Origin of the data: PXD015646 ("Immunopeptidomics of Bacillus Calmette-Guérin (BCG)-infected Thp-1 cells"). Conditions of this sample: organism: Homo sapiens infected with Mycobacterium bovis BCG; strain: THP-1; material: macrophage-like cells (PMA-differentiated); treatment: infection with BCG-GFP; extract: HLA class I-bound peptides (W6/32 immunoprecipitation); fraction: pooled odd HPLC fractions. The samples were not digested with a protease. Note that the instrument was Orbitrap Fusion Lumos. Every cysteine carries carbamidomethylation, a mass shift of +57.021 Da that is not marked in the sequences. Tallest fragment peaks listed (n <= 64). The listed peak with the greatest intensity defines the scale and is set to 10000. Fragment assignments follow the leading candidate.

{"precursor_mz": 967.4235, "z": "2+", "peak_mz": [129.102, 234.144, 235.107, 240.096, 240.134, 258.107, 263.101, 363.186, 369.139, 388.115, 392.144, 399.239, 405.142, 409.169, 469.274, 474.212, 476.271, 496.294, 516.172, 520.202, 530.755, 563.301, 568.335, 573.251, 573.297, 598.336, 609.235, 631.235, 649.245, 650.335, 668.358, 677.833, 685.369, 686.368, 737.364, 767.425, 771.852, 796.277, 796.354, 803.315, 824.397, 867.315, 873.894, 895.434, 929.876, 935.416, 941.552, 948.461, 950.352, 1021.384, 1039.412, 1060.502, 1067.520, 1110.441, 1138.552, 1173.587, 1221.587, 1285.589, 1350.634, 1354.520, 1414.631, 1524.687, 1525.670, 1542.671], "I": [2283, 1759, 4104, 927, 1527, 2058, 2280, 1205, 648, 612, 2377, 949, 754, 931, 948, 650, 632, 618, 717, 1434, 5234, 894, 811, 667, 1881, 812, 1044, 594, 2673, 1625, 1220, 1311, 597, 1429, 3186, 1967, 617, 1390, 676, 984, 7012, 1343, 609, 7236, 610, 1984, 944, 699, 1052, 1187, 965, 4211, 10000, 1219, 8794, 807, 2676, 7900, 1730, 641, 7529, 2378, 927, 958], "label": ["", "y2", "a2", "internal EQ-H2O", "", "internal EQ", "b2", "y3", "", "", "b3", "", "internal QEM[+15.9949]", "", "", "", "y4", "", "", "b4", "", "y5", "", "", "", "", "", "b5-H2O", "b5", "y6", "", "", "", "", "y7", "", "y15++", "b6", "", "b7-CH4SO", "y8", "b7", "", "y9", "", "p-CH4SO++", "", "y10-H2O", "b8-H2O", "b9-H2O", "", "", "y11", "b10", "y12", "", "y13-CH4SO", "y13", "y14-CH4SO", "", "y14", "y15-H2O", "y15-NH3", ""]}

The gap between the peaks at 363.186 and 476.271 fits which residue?
gap=113.085; residue=leucine or isoleucine (L/I); residue mass=113.084

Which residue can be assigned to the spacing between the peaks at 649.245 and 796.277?
The match is methionine (M) with oxidation: gap 147.032, residue mass 147.035.

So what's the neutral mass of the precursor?
Neutral mass = 2 × (m/z − 1.00728) = 1932.832 Da.

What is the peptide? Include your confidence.
DFEQEM[+15.9949]ATAASSSSLEKS, probability 0.99

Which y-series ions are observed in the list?
y2, y3, y4, y5, y6, y7, y8, y9, y11, y12, y13, y14 and y15.

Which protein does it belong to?
Actin, cytoplasmic 2 (ACTG1, P63261, Homo sapiens), residues 222 to 239 (other genes whose proteins hold it: 2).

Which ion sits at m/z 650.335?
The ion observed at m/z 650.335 is y6. It represents the last 6 residues (SSLEKS), charge 1+.